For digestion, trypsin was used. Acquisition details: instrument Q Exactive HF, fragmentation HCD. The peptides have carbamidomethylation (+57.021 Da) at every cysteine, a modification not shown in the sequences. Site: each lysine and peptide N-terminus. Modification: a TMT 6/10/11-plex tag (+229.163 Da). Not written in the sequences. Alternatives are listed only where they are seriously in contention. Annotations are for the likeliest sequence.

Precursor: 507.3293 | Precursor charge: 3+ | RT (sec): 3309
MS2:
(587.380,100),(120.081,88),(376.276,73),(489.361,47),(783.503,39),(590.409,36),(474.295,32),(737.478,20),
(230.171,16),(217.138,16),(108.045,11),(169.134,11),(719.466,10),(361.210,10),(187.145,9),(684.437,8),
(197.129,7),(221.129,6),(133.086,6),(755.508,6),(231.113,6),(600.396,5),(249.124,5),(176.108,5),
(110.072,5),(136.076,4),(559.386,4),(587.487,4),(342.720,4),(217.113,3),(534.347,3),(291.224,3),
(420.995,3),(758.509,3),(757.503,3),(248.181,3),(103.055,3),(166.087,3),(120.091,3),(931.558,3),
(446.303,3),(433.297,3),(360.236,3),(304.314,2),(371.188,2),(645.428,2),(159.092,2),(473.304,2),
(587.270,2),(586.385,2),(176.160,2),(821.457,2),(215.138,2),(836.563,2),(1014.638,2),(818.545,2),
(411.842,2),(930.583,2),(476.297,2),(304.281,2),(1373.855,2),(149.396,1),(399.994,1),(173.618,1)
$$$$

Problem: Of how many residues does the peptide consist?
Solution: The peptide has 9 residues.

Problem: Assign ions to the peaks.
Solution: 120.081 = Imm-F; 169.134 = internal PV-CO; 187.145 = internal TL-CO; 197.129 = internal PV; 215.138 = internal TL; 221.129 = internal FT-CO; 230.171 = tag ion; 231.113 = internal FT-H2O; 249.124 = internal FT; 360.236 = y4-H2O++; 361.210 = b1; 376.276 = y1; 446.303 = a2; 474.295 = b2; 489.361 = y2; 559.386 = a3; 587.380 = b3; 590.409 = y3; 684.437 = b4; 719.466 = y4-H2O; 737.478 = y4; 755.508 = a5; 783.503 = b5

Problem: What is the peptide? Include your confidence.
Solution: MLLPVFTLK - almost certain